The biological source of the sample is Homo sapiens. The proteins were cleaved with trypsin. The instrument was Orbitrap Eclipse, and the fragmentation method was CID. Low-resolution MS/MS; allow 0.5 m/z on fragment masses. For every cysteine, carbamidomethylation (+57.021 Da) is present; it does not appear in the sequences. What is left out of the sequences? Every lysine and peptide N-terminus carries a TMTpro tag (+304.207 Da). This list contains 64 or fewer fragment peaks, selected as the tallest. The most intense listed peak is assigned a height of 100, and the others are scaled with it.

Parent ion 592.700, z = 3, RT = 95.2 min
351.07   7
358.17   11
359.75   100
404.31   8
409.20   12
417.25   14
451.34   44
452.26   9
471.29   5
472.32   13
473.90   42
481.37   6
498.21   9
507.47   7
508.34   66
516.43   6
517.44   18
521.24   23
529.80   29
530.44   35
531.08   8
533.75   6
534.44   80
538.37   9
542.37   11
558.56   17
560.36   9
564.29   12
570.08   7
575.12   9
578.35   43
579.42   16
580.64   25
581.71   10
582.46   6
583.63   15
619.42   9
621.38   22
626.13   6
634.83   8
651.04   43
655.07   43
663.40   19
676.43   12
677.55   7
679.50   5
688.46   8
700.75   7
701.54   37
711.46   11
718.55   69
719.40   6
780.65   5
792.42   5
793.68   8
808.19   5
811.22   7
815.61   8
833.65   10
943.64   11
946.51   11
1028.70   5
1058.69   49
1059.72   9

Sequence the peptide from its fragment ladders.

The precursor sits at m/z 592.700 with charge 3+, so the neutral mass is 1775.078 Da.

Here is the y series, read from the C-terminus and starting from water plus a proton (19.018):
y1 451.34: +432.32 = K(+304.21)
y2 508.34: +57.00 = G
y3 621.38: +113.04 = L/I
y4 718.55: +97.17 = P
y5 833.65: +115.10 = D
Remaining mass between the last y ion and MH+: 942.44 = a gap, not read here

Reading the b ions from the N-terminus, with a proton (1.007) as the start:
b1 404.31: +403.30 = V with the terminal +304.21
b2 517.44: +113.13 = L/I
b4 701.54: +184.10 = a gap that could be A + L/I, or P + S
b5 815.61: +114.07 = N
b6 943.64: +128.03 = Q
b7 1058.69: +115.05 = D

Result: VL(184.10 Da)NQDPLGK, incomplete where a mass is shown. L = Leu or Ile.

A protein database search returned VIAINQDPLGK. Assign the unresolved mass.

AI accounts for the 184.10 gap (calc. 184.121).
Total: 1775.080 Da calculated, 1775.078 Da from the precursor.

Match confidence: 0.99
Fragment ions: 359.75 (y4++); 404.31 (b1); 417.25 (y5++); 451.34 (y1); 452.26 (y1 isotope); 472.32 (b6++ or y6-H2O++); 481.37 (y6++); 508.34 (y2); 517.44 (b2); 538.37 (y7++); 578.35 (b8++); 621.38 (y3); 634.83 (b9++); 663.40 (b10++); 701.54 (b4); 718.55 (y4); 719.40 (y4 isotope); 815.61 (b5); 833.65 (y5); 943.64 (b6); 1058.69 (b7); 1059.72 (b7 isotope)